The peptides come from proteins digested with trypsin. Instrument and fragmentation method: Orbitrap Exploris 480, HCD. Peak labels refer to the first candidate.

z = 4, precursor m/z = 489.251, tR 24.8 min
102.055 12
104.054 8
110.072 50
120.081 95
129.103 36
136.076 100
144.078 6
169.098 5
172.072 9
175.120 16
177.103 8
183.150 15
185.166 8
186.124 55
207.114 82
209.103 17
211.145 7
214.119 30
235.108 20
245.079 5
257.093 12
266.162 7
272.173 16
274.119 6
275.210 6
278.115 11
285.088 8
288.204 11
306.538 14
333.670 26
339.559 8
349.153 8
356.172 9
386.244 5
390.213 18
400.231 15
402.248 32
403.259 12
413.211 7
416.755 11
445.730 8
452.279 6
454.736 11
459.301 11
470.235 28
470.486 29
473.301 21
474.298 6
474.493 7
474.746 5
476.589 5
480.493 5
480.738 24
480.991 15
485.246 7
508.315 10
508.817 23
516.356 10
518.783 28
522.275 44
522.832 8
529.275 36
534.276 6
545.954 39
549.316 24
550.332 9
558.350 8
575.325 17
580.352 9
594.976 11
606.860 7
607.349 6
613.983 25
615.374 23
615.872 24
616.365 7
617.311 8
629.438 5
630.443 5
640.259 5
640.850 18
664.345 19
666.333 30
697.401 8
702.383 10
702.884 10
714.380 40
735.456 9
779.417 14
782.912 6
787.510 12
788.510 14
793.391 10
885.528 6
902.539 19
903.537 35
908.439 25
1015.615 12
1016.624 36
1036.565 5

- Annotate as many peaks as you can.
  102.055 [Imm-E], 104.054 [Imm-M], 110.072 [Imm-H], 120.081 [Imm-F], 144.078 [a2], 172.072 [b2], 175.120 [y1], 272.173 [y2], 333.670 [y5 2+], 356.172 [int. FAH], 390.213 [y6 2+], 400.231 [y3], 445.730 [y7-H2O 2+], 454.736 [y7 2+], 476.589 [y11 3+], 518.783 [y8 2+], 522.275 [y12 3+], 529.275 [y4], 545.954 [y13 3+], 575.325 [y9 2+], 594.976 [y14 3+], 613.983 [y15 3+], 640.850 [y10 2+], 666.333 [y5], 714.380 [y11 2+], 779.417 [y6], 782.912 [y12 2+], 1036.565 [y8]

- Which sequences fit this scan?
  NGFAHFMLKEIHEQPR (prob. 0.99)
Likely interfering peptide: HKVEKLPIVDEDFNLR [z=4] - 266.162 [b2], 288.204 [y2], 402.248 [y3], 549.316 [y4], 664.345 [y5], 735.456 [b6], 793.391 [y6]